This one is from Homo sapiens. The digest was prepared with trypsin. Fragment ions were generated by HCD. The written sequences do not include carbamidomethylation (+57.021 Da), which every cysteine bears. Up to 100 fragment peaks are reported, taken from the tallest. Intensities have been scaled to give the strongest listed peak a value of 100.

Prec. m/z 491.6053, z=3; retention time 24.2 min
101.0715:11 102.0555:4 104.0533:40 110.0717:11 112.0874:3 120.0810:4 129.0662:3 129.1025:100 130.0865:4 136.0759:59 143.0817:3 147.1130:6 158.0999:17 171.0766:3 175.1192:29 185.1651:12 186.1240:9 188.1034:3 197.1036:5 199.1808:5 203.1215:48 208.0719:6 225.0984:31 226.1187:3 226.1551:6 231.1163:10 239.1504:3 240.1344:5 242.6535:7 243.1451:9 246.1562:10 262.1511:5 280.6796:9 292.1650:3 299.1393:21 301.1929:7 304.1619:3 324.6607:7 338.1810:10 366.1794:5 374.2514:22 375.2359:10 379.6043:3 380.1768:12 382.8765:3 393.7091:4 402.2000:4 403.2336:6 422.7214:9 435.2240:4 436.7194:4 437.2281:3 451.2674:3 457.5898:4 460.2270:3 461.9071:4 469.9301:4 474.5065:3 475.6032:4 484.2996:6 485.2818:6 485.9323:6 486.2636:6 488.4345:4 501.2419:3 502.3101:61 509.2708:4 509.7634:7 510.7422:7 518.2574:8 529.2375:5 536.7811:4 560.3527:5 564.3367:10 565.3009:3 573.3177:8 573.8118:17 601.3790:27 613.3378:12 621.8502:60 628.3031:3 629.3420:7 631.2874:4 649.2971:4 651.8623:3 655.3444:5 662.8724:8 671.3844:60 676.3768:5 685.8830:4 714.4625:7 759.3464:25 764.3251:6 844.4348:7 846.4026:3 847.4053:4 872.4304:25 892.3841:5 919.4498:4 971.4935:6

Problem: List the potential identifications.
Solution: MVDREQLVQKAR - almost certain

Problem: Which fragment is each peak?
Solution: y1 175.1192; y2 246.1562; y3 374.2514; y4 502.3101; y5 601.3790; y5++ 301.1929; y6 714.4625; y9++ 564.3367; y10++ 621.8502; y11++ 671.3844; b2 231.1163; b5 631.2874; b6 759.3464; b6++ 380.1768; b7 872.4304; b7++ 436.7194; b8 971.4935; y4-H2O 484.2996; y4-NH3 485.2818; y4-NH3++ 243.1451; y10-NH3++ 613.3378; y11-NH3++ 662.8724; a2 203.1215; a7 844.4348; prec-NH3+++ 485.9323; int(DREQ) 529.2375; immonium Q 101.0715; immonium E 102.0555; immonium M 104.0533; immonium R-NH3 112.0874; prec-NH3+++ iso1 486.2636

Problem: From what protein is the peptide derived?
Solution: 14-3-3 protein gamma (YWHAG, P61981), residues 1 to 12.

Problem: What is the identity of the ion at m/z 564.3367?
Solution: m/z 564.3367, ion y9++, the last 9 residues (REQLVQKAR), charge 2+.

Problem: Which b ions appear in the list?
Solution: b2, b5, b6, b7 and b8.

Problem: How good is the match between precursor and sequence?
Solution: Calculated m/z: 491.6049; error: +0.8 ppm.